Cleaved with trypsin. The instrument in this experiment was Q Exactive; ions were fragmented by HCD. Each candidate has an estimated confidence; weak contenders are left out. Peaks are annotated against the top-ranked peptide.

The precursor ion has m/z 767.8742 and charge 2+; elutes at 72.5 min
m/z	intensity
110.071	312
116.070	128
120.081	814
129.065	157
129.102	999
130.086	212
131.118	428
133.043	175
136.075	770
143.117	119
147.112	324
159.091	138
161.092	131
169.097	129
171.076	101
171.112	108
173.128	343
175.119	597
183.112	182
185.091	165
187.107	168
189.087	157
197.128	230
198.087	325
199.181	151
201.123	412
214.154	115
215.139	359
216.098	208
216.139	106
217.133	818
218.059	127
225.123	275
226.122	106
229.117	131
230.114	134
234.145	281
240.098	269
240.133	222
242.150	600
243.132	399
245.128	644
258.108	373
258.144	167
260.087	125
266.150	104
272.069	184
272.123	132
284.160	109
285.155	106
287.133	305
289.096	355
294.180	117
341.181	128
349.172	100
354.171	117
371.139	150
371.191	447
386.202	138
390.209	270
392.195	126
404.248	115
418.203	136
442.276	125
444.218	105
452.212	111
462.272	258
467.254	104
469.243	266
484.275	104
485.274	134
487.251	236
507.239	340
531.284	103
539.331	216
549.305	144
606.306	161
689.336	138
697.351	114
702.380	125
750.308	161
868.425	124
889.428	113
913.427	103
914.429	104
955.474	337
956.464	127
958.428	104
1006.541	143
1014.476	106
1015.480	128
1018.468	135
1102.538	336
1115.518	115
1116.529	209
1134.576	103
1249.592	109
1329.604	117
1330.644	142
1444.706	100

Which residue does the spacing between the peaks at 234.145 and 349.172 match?
A gap of 115.027 fits aspartate (D), residue mass 115.027.

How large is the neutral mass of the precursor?
By the relation M = (m/z − 1.00728) × 2, M is 1533.734 Da.

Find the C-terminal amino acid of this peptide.
Residue: lysine (K).

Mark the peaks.
y1-H2O 129.102; immonium F 120.081; immonium Y 136.075; y5 507.239; y9 955.474; y10 1102.538; y1 147.112; y2 234.145; y1-NH3 130.086; a3 258.144; y6 606.306; b2 189.087; a2 161.092; int PFF 392.195; y8 868.425; y11 1249.592; b2-H2O 171.076; y3 349.172

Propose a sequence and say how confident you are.
TSPFFSVYVSADSK (very high)

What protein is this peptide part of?
Endothelin-converting enzyme 1 (ECE1, P42892), residues 233 to 246.

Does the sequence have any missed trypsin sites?
Missed sites: 0.